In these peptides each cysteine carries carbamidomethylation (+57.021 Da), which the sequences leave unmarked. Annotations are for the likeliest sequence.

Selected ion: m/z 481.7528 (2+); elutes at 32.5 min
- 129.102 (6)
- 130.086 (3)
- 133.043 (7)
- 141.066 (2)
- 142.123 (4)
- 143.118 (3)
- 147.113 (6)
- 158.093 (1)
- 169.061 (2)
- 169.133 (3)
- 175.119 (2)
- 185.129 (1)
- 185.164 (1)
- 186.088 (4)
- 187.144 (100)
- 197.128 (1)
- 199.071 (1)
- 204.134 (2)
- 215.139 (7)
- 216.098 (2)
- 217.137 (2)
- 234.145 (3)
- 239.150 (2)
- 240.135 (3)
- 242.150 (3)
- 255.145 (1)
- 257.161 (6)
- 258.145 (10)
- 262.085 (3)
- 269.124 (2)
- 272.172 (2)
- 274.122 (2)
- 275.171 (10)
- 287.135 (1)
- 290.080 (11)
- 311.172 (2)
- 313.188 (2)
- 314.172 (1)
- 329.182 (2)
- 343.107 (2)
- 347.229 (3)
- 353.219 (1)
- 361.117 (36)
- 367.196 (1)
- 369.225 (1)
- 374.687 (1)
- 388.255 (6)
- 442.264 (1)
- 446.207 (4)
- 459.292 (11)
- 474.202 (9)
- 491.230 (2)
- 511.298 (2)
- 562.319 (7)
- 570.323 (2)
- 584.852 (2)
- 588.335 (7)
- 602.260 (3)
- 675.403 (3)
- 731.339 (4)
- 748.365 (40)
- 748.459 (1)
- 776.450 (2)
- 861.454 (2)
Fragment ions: 187.144 -> a2; 748.365 -> y6; 361.117 -> internal-CEA; 290.080 -> internal-CE; 459.292 -> y4; 258.145 -> y2-NH3; 275.171 -> y2; 474.202 -> internal-ICEA; 215.139 -> b2; 588.335 -> y5; 133.043 -> imm. C(cam); 257.161 -> y2-H2O; 388.255 -> y3; 147.113 -> y1; 129.102 -> y1-H2O; 731.339 -> y6-NH3; 242.150 -> internal-LQ; 130.086 -> y1-NH3; 262.085 -> internal-CE-CO; 861.454 -> y7; 274.122 -> internal-IC; 313.188 -> internal-ALQ; 570.323 -> y5-H2O; 343.107 -> internal-CEA-H2O; 185.129 -> internal-AL; 374.687 -> y6^2; 314.172 -> internal-EAL; 442.264 -> y4-NH3; 197.128 -> b2-H2O
Assignment: TICEALQK
Est. probability: 99%
Other possibilities: none in contention
Share of listed intensity explained: 79%
Bonds covered: 7 of 7
Protein: Synaptonemal complex central element protein 1 (SYCE1, Q8N0S2)
Position in protein: 79-86
Species: Homo sapiens
Neutral mass: 961.491 Da

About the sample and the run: This sample is of Homo sapiens origin. Recorded for this sample: clinical group: histologically normal; time: adult; material: testis; extract: basic reversed-phase peptide fractionation; method: basic reversed-phase fractionation, LTQ Orbitrap Elite; fraction: 01. Digestion was done with trypsin. Note that fragmentation was by HCD.